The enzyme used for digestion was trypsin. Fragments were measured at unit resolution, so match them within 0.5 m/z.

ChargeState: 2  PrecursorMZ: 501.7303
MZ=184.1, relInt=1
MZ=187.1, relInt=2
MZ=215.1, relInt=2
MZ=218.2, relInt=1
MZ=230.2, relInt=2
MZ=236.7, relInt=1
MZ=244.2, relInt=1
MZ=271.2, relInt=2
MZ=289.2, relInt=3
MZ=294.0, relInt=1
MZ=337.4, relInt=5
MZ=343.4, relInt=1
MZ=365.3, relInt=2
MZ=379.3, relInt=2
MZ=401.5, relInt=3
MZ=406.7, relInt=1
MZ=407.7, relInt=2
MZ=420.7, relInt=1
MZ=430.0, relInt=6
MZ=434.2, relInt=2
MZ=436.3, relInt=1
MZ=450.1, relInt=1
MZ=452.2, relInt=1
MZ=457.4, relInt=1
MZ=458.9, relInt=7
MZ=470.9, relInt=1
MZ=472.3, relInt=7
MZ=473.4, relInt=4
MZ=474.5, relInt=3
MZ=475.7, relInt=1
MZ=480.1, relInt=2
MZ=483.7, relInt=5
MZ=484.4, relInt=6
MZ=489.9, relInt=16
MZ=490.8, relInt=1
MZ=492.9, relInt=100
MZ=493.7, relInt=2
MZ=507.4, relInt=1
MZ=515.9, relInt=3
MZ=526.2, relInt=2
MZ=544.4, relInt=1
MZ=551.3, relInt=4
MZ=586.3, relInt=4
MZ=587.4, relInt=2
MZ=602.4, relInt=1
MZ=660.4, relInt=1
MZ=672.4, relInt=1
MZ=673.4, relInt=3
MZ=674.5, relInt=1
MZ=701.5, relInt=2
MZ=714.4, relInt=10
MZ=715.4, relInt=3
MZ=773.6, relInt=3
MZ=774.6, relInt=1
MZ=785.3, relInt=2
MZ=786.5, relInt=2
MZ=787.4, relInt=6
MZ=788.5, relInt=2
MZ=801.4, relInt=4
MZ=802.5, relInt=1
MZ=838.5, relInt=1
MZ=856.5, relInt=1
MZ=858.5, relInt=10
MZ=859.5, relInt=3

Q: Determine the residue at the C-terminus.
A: Lysine (K).

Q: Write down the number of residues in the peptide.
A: It contains 10 residues.

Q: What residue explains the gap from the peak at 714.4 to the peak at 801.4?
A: Taking the difference yields 87.0, in agreement with serine (S), residue mass 87.0.

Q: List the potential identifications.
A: GSGSYDAFAK
Estimated probability: 0.99
Competing matches: nothing close

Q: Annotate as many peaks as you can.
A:
492.9,parent-H2O++
858.5,y8
714.4,y6
430.0,y8++
551.3,y5
801.4,y7
859.5,y8 iso1
715.4,y6 iso1
401.5,y7++
289.2,b4
365.3,y3
434.2,b5-H2O
802.5,y7 iso1

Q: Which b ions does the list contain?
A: b4.

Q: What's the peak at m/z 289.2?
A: Ion b4 is the peak at m/z 289.2: the first 4 residues (GSGS), charge 1+.

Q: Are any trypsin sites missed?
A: No missed cleavages.

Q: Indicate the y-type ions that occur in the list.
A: y3, y5, y6, y7 and y8.